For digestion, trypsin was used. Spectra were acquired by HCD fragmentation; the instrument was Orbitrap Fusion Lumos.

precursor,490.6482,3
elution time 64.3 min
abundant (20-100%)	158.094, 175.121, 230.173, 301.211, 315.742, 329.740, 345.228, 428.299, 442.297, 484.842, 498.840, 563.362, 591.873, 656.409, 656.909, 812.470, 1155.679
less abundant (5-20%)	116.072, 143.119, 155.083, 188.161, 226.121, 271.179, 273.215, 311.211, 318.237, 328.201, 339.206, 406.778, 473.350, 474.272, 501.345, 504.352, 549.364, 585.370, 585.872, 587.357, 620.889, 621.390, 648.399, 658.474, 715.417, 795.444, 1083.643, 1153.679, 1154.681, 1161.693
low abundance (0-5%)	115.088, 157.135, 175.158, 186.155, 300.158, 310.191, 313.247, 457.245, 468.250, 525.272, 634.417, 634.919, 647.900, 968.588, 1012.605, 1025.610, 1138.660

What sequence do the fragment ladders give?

The precursor has m/z 490.6482 and charge 3+, which gives a neutral mass of 1468.923 Da.

y ladder, read from the C-terminal end, beginning with water plus a proton (19.018):
y1 175.121: +156.103 = R
y3 345.228: +170.107 = a gap (could be A + V, or G + L/I, in either order)
y4 474.272: +129.044 = E
y5 587.357: +113.085 = L/I
y(n) 715.417: +128.060 = a gap (could be Q, or A + G, in either order)
y(n) 812.470: +97.053 = P
MH+ exceeds the last y ion by 657.46, corresponding to a gap (could be A + K(+229.16), after taking off the terminal +229.16, in either order)

b series, N-terminal residue first, counted from a proton (1.007):
b1 301.211: +300.204 = A with the terminal +229.16
b2 658.474: +357.263 = K(+229.16)

That gives [TMT6plex]-AK[TMT6plex]P[128.060]LE[170.107]R; these steps do not settle the rest. I and L are not distinguished.

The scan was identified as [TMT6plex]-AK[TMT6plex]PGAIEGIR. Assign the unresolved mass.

128.060 Da is GA, whose residues add up to 128.059.
170.107 Da is GI, whose residues add up to 170.106.
Whole peptide: calculated 1468.913 Da, measured 1468.923.

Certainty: high, 99%
Explained peaks:
- 155.083: internal PG
- 158.094: y1-NH3
- 175.121: y1
- 226.121: internal PGA
- 230.173: intact tag
- 271.179: y2-NH3
- 273.215: a1
- 300.158: internal IEG
- 301.211: b1
- 328.201: y3-NH3
- 329.740: b2 2+
- 339.206: internal PGAI
- 345.228: y3
- 406.778: b4 2+
- 442.297: b5 2+
- 457.245: y4-NH3
- 468.250: internal PGAIE
- 474.272: y4
- 498.840: b6 2+
- 525.272: internal PGAIEG
- 563.362: b7 2+
- 585.370: y9 2+
- 585.872: y9 2+ iso1
- 587.357: y5
- 591.873: b8 2+
- 658.474: b2
- 715.417: y7
- 795.444: y8-NH3
- 812.470: y8